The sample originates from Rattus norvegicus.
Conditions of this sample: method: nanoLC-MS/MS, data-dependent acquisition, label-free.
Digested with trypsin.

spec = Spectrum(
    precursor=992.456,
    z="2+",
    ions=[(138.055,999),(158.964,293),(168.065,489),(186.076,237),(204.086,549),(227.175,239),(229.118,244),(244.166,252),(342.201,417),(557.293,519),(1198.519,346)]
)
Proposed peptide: LLDLDSEPQGDEDPDTPK, 0.90
Elemental formula: C83H130N20O36; Calculated mass: 1982.8957 Da; Cleavages seen: 5 of 17; Species: Rattus norvegicus; Order not fixed by the main ion series: L4-E7, P8-D13, P14-T16, P17-K18
What each peak is: b2 (227.175), y2 (244.166), b3 (342.201), y5 (557.293), y11 (1198.519)